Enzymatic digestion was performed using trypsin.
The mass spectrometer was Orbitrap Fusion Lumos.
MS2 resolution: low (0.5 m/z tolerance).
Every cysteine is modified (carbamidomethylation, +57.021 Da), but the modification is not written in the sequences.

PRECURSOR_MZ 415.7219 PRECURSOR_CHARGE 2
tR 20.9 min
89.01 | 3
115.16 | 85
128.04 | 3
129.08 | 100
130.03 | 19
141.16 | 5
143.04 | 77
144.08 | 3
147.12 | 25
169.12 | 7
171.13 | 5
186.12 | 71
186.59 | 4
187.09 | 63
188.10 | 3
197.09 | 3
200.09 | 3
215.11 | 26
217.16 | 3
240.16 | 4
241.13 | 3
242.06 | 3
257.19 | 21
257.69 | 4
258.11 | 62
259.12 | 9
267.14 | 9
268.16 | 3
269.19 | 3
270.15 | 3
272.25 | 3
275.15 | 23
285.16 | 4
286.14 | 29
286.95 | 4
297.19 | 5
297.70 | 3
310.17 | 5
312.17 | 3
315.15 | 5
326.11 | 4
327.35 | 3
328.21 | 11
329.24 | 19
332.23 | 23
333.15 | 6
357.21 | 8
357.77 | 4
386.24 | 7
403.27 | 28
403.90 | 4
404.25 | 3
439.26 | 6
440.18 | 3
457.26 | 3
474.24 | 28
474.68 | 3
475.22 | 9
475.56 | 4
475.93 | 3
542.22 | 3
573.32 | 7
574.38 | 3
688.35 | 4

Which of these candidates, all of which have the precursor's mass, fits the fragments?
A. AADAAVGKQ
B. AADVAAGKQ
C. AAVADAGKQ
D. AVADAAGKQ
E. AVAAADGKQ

AADVAAGKQ, listed as B.

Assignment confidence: very strong, 98%
Assignments: 129.08 y1-H2O; 115.16 a2; 143.04 b2; 258.11 b3; 403.27 y4; 474.24 y5; 147.12 y1; 332.23 y3; 275.15 y2; 257.19 y2-H2O; 357.21 b4; 573.32 y6; 386.24 y4-NH3; 315.15 y3-NH3; 240.16 b3-H2O; 688.35 y7; 574.38 y6 isotope; 457.26 y5-NH3